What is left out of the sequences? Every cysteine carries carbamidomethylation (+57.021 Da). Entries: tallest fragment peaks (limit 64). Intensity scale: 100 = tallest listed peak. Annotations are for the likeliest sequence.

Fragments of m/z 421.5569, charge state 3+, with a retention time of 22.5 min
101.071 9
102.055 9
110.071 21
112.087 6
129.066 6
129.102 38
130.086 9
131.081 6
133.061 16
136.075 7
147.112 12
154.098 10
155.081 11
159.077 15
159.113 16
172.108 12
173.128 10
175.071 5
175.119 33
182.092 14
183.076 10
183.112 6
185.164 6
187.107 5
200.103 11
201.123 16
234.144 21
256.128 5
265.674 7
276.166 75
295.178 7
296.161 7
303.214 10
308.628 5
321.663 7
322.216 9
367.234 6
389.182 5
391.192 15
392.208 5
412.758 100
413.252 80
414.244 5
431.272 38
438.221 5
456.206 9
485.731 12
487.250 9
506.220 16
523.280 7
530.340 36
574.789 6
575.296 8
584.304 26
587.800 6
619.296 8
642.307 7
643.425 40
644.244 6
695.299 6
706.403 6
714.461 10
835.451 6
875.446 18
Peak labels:
| m/z | ion |
|---|---|
| 129.102 | y1-18 |
| 234.144 | y2 |
| 182.092 | b2-18 |
| 147.112 | y1 |
| 172.108 | a2 |
| 200.103 | b2 |
| 183.076 | b2-17 |
| 101.071 | imm(Q) |
| 130.086 | y1-17 |
| 102.055 | imm(E) |
| 523.280 | y10-18^2+ |
| 706.403 | y7 |
| 835.451 | y8 |
| 587.800 | y11-17^2+ |
| 392.208 | y4 |
Peptide call: AQEVESVKGTSK
Estimated confidence: fairly confident, 90%
Modifications: none | Formula: C52H91N15O21 | Calculated monoisotopic mass: 1261.6514 Da | Precursor error: -2.0 ppm | Residues whose order the peaks leave open: A1-Q2, E3-V4, S6-K8, G9-T10

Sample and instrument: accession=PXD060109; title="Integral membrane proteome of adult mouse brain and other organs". organism=Mus musculus. Sample details: genotype: wild type; material: spleen; extract: integral membrane fraction (carbonate-extracted); time: adult. Digestion protease: trypsin.